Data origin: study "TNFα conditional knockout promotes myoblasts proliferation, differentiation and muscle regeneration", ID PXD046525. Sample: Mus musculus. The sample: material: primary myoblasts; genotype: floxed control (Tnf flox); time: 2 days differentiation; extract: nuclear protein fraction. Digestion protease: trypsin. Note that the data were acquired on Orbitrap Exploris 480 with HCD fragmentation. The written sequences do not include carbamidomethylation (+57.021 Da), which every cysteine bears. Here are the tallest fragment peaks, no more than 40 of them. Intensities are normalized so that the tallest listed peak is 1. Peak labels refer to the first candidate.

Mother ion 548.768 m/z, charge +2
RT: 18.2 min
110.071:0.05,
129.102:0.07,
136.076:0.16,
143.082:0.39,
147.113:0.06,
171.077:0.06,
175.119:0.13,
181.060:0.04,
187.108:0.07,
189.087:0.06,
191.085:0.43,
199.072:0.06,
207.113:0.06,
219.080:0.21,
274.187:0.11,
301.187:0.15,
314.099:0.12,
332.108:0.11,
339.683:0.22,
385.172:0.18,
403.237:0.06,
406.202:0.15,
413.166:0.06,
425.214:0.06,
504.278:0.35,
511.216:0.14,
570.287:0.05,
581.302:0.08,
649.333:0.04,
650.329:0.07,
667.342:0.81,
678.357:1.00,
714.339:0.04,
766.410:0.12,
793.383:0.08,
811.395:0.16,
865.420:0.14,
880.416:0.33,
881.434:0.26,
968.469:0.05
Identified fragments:
ion	m/z
y1	147.11
y3	301.19
y6	570.29
y8	714.34
y9	811.40
y9(2+)	406.20
y1-18	129.10
y2-17	187.11
y9-18	793.38
Ranking:
* DGIPGSPGDPGK - good, 90%
Formula: C46H73N13O18; Calculated monoisotopic mass: 1095.5197 Da; Intensity explained: 12%; Cleavages seen: 5 of 11; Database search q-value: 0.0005; Taxon: Mus musculus; Precursor neutral mass: 1095.521 Da; Stretches of unproven order: D1-I3, G5-S6, P7-D9, P10-G11